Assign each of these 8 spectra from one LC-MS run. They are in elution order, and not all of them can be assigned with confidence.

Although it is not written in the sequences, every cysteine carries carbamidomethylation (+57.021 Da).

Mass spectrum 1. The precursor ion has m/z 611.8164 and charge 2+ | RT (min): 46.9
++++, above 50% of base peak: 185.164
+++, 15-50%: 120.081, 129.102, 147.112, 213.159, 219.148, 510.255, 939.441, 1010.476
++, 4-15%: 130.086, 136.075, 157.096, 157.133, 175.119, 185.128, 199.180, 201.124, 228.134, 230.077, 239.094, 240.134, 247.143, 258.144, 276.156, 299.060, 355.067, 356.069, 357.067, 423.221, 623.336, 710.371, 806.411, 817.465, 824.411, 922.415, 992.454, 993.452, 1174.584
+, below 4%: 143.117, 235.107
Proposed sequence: VLAN(+0.98)NSLSFEK
How sure: 95%
Could also be: none
Modified residues: deamidation on N4
Explained intensity: 78%
Order not fixed by the main ion series: V1-L2
Explained peaks:
m/z 147.11: y(1)+
m/z 276.16: y(2)+
m/z 423.22: y(3)+
m/z 510.26: y(4)+
m/z 623.34: y(5)+
m/z 710.37: y(6)+
m/z 824.41: y(7)+
m/z 939.44: y(8)+
m/z 1010.48: y(9)+
m/z 213.16: b(2)+
m/z 129.10: y(1)-H2O+
m/z 130.09: y(1)-NH3+
m/z 258.14: y(2)-H2O+
m/z 806.41: y(7)-H2O+
m/z 922.42: y(8)-NH3+
m/z 992.45: y(9)-H2O+
m/z 993.45: y(9)-NH3+
m/z 185.16: a(2)+
m/z 157.13: int LA-CO
m/z 185.13: int LA
m/z 201.12: int SL
m/z 230.08: int N(+0.98)N
m/z 235.11: int SF
m/z 120.08: F immonium

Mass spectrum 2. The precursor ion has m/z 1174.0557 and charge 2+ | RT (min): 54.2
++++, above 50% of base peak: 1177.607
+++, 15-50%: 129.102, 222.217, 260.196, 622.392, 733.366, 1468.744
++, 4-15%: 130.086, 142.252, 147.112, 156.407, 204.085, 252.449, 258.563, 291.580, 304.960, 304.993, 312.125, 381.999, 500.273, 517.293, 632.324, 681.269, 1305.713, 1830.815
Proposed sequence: GTGNTSTDGSYKPSFLTDQELK with an M+1 precursor
How sure: 90%
Could also be: none
Modified residues: none
Explained intensity: 63%
Order not fixed by the main ion series: G1-S10, P13-L16, Q19-E20
Explained peaks:
m/z 147.11: y(1)+
m/z 260.20: y(2)+
m/z 517.29: y(4)+
m/z 632.32: y(5)+
m/z 733.37: y(6)+
m/z 1177.61: y(10)+
m/z 1305.71: y(11)+
m/z 1468.74: y(12)+
m/z 129.10: y(1)-H2O+
m/z 130.09: y(1)-NH3+
m/z 500.27: y(4)-NH3+
m/z 312.13: b(4)-H2O+

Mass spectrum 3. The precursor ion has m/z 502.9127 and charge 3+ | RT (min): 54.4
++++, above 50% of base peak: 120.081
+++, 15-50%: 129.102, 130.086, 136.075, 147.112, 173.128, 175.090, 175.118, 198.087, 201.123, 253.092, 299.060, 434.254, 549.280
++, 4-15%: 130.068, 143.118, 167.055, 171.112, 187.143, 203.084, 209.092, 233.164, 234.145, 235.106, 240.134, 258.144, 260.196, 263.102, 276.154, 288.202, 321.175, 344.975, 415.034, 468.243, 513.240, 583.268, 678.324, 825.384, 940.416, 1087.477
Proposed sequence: FLHDPEALDFSSK with an M+1 precursor
How sure: 99%
Could also be: none
Modified residues: none
Explained intensity: 37%
Order not fixed by the main ion series: F1-D4, P5-L8
Explained peaks:
m/z 147.11: y(1)+
m/z 234.15: y(2)+
m/z 321.18: y(3)+
m/z 468.24: y(4)+
m/z 583.27: y(5)+
m/z 513.24: b(4)+
m/z 129.10: y(1)-H2O+
m/z 130.09: y(1)-NH3+
m/z 233.16: a(2)+
m/z 120.08: F immonium

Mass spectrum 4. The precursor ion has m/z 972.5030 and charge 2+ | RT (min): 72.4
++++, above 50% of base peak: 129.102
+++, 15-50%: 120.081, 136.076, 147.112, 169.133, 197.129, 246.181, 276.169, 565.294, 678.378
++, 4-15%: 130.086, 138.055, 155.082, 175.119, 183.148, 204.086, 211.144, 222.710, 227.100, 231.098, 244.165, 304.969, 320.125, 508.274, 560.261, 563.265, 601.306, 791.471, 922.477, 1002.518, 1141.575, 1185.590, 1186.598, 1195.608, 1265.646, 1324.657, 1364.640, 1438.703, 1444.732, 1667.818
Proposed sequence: FKTELESTSEIIGFDVK with an M+1 precursor
How sure: 99%
Could also be: none
Modified residues: none
Explained intensity: 56%
Order not fixed by the main ion series: F1-K2, T3-L5, S7-E10, F14-D15
Explained peaks:
m/z 147.11: y(1)+
m/z 246.18: y(2)+
m/z 508.27: y(4)+
m/z 565.29: y(5)+
m/z 678.38: y(6)+
m/z 791.47: y(7)+
m/z 1195.61: y(11)+
m/z 1324.66: y(12)+
m/z 1667.82: y(15)+
m/z 276.17: b(2)+
m/z 129.10: y(1)-H2O+
m/z 130.09: y(1)-NH3+
m/z 320.13: int GFD
m/z 120.08: F immonium

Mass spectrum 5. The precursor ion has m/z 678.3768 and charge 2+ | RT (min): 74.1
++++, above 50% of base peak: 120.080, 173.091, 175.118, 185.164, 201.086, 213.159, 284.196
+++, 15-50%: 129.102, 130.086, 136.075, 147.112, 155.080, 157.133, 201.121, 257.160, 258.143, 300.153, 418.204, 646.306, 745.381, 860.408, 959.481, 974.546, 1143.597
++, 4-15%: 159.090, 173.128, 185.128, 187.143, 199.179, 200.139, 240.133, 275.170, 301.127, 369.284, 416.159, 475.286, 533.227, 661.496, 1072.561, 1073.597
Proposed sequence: LVAIVDVIDQN(+0.98)R
How sure: 95%
Could also be: none
Modified residues: deamidation on N11
Explained intensity: 46%
Order not fixed by the main ion series: L1-V2, V7-I8, Q10-N11
Explained peaks:
m/z 175.12: y(1)+
m/z 418.20: y(3)+
m/z 533.23: y(4)+
m/z 745.38: y(6)+
m/z 860.41: y(7)+
m/z 959.48: y(8)+
m/z 1072.56: y(9)+
m/z 1143.60: y(10)+
m/z 213.16: b(2)+
m/z 284.20: b(3)+
m/z 185.16: a(2)+
m/z 157.13: int AI-CO
m/z 185.13: int AI

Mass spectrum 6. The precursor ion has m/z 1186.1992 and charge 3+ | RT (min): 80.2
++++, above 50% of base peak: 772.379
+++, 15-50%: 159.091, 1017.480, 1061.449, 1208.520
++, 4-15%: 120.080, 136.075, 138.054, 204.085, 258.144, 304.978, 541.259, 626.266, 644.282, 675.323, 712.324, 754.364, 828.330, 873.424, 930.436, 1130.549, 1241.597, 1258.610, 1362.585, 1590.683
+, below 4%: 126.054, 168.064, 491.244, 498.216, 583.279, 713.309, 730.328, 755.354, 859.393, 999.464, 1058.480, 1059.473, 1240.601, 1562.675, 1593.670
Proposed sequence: DDRPVEFSDFPGPMWGSDYVQLSGTPPSSEQK with an M+1 precursor
How sure: 99%
Could also be: none
Modified residues: none
Explained intensity: 83%
Order not fixed by the main ion series: D1-V5, S8-D9, P11-G12, W15-V20, P27-S28, S29-K32
Explained peaks:
m/z 491.24: y(4)+
m/z 675.32: y(6)+
m/z 772.38: y(7)+
m/z 873.42: y(8)+
m/z 930.44: y(9)+
m/z 1017.48: y(10)+
m/z 1130.55: y(11)+
m/z 1258.61: y(12)+
m/z 583.28: b(5)+
m/z 712.32: b(6)+
m/z 859.39: b(7)+
m/z 1061.45: b(9)+
m/z 1208.52: b(10)+
m/z 1362.59: b(12)+
m/z 730.33: b(13)++
m/z 1590.68: b(14)+
m/z 258.14: y(2)-NH3+
m/z 754.36: y(7)-H2O+
m/z 755.35: y(7)-NH3+
m/z 999.46: y(10)-H2O+
m/z 1240.60: y(12)-H2O+
m/z 1241.60: y(12)-NH3+
m/z 644.28: b(11)-H2O++
m/z 498.22: int PPSSE
m/z 120.08: F immonium
m/z 136.08: Y immonium
m/z 159.09: W immonium

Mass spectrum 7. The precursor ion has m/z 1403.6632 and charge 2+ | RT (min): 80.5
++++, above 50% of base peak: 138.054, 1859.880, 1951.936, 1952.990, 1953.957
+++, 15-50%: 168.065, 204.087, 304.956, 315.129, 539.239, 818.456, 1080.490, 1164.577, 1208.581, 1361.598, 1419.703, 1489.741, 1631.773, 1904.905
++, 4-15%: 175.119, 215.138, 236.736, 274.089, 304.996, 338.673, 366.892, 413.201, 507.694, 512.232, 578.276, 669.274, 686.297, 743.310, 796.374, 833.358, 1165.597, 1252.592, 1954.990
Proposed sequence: ELENAEFIPMPDSPAPLSAAFSQSEK with an M+1 precursor
How sure: 90%
Could also be: none
Modified residues: none
Explained intensity: 36%
Order not fixed by the main ion series: E1-E6, P9-M10, P11-D12, S13-A15, P16-A19, A20-F21, S22-K26
Explained peaks:
m/z 578.28: y(5)+
m/z 796.37: y(7)+
m/z 1164.58: y(11)+
m/z 1419.70: y(14)+
m/z 1631.77: y(16)+
m/z 1859.88: y(18)+
m/z 686.30: b(6)+
m/z 833.36: b(7)+
m/z 1208.58: y(23)-H2O++
m/z 539.24: b(5)-H2O+
m/z 669.27: b(6)-NH3+
m/z 215.14: a(2)+
m/z 315.13: int ENA

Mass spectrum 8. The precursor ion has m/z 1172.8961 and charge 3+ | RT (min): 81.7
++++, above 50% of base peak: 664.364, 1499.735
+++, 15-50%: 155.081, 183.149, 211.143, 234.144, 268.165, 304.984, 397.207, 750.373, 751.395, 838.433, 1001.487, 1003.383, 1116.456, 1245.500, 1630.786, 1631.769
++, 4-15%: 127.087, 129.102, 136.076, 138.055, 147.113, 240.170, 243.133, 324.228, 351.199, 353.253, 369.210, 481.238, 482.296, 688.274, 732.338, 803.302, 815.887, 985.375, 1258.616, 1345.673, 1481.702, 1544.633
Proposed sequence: LDDQSEDEALELEGP(+15.99)LIMPGSGSIYSSPGLYSK with an M+3 precursor
How sure: 55%
Could also be: LDDQSEDEALELEGPLIM(+15.99)PGSGSIYSSPGLYSK with an M+3 precursor (confidence 35%)
These differ only in where the modification sits.
Explained peaks (best match):
m/z 147.11: y(1)+
m/z 234.14: y(2)+
m/z 397.21: y(3)+
m/z 664.36: y(6)+
m/z 751.40: y(7)+
m/z 838.43: y(8)+
m/z 1001.49: y(9)+
m/z 1258.62: y(12)+
m/z 1345.67: y(13)+
m/z 1499.74: y(15)+
m/z 750.37: y(15)++
m/z 1630.79: y(16)+
m/z 815.89: y(16)++
m/z 688.27: b(6)+
m/z 803.30: b(7)+
m/z 1003.38: b(9)+
m/z 1116.46: b(10)+
m/z 1245.50: b(11)+
m/z 1544.63: b(14)+
m/z 129.10: y(1)-H2O+
m/z 1481.70: y(15)-H2O+
m/z 985.38: b(9)-H2O+
m/z 127.09: int PG-CO
m/z 155.08: int PG
m/z 243.13: int LE
m/z 268.17: int PGL
m/z 136.08: Y immonium

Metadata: The sample material stems from Mus musculus. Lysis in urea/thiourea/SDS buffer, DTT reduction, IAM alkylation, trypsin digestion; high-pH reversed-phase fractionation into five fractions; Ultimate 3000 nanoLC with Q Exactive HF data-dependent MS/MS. Conditions of this sample: material: male germ cells; fraction: fraction 2. The digesting enzyme was trypsin. Instrument: Q Exactive HF; fragmentation: HCD.